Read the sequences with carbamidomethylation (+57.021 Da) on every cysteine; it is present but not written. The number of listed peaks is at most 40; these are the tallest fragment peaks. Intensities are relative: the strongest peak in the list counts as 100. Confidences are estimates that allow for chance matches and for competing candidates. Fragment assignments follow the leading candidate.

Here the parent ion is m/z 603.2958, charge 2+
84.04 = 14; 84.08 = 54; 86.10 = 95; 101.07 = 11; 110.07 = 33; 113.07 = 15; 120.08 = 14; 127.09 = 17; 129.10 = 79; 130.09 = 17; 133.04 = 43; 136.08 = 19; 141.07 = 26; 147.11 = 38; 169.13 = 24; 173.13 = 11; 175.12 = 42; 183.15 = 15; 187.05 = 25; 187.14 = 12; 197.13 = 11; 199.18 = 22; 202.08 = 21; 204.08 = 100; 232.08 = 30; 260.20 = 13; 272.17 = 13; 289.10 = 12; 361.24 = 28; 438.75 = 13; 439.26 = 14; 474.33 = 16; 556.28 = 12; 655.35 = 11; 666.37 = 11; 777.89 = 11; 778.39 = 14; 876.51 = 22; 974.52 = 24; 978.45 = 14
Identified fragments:
m/z 147.11: y1 +K
m/z 260.20: y2 +L
m/z 361.24: y3 +T
m/z 474.33: y4 +I
m/z 974.52: y9
m/z 232.08: b2 +CA
m/z 289.10: b3 +G
m/z 129.10: y1-H2O
m/z 130.09: y1-NH3
m/z 133.04: a1
m/z 204.08: a2
m/z 84.08: immonium K-NH3
m/z 86.10: immonium L/I
Rank 1: CAGNDDVITLK (99%)
Calculated monoisotopic mass: 1204.5758 Da; Matched intensity: 54%; Cleavages seen: 6 of 10; Taxon: Dreissena polymorpha; Order not fixed by the main ion series: C1-A2, N4-V7

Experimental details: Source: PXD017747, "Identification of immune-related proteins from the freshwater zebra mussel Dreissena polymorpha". The sample under study is from Dreissena polymorpha. Digestion of the proteins employed trypsin. Run on Q Exactive HF.